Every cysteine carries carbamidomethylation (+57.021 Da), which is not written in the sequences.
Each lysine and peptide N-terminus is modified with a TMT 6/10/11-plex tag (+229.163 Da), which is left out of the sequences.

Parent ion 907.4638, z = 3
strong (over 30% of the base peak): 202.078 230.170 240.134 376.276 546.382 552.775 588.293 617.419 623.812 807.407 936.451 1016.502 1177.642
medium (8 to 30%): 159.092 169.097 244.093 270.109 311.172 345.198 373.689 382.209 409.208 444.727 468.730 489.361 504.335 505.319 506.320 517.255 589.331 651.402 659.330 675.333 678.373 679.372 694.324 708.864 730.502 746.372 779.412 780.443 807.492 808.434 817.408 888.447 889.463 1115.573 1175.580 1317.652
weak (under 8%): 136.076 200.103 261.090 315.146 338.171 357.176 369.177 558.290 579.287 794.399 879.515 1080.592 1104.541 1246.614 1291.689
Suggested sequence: N[Deamidated]MAQAAAQVWQNPGDTGVFQK (98%)
Elemental formula: C114[13C]8H188N30[15N]2O36S; Monoisotopic mass: 2719.3794 Da; Precursor mass error: -3.6 ppm; Share of listed intensity explained: 28%; Backbone bonds with an ion: 14 of 20; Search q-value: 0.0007; Source protein: SusC/RagA family TonB-linked outer membrane protein (EU348_04210, A0A411DJ50); Protein positions: 811-831; Neutral mass: 2719.370 Da; Order taken from the database: M2-Q4, W10-Q11, G14-T16, G17-V18
Peak identities:
376.276,y1
1177.642,y9
1016.502,b8
230.170,cleaved tag
651.402,y3
159.092,Imm-W
1115.573,b9
746.372,b5
888.447,b7
817.408,b6
345.198,b1
675.333,b4
504.335,y2
270.109,int(PGD)
807.492,y5
589.331,y9(2+)
1291.689,y10
1080.592,y8

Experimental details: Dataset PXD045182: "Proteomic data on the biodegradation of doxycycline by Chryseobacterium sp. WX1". Material from Chryseobacterium sp. P567 was analysed. The sample: strain: WX1; material: cells; time: 24 h; medium: doxycycline degradation medium. Proteins were cut into peptides with trypsin. The peptide ions were fragmented by HCD; the mass spectrometer was Orbitrap Exploris 480.